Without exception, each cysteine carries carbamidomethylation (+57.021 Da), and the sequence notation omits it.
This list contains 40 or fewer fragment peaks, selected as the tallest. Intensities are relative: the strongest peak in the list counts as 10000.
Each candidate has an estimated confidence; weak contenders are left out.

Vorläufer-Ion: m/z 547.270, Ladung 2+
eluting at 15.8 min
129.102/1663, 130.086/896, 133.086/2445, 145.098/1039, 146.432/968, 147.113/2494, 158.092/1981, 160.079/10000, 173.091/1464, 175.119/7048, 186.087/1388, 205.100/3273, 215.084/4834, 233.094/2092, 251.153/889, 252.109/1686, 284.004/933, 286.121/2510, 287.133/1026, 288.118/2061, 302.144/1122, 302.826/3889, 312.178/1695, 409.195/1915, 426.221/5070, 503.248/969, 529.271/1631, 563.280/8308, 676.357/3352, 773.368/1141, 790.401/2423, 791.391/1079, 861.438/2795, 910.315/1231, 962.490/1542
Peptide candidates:
* MTANIHNHR [0.99]
Formula: C44H72N18O13S; Bond coverage: 8 of 8; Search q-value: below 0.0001; Protein: GMP synthase [glutamine-hydrolyzing] (guaA, B4EY59); Neutral mass: 1092.525 Da
What each peak is:
  145.098 TA-CO internal
  158.092 y1-NH3
  173.091 TA internal
  175.119 y1
  186.087 AN internal
  205.100 a2
  215.084 b2-H2O
  233.094 b2
  252.109 HN internal
  286.121 b3-H2O
  287.133 TAN internal
  312.178 y2
  409.195 y3-NH3
  426.221 y3
  563.280 y4
  676.357 y5
  773.368 y6-NH3
  790.401 y6
  861.438 y7
  962.490 y8

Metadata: The study covers Candida albicans and Proteus mirabilis HI4320. Sample conditions: strain: HI4320; medium: KBM cell culture medium; treatment: none (unconditioned medium); time: 5 h. The proteins had been digested by trypsin. Data acquired on Q Exactive HF.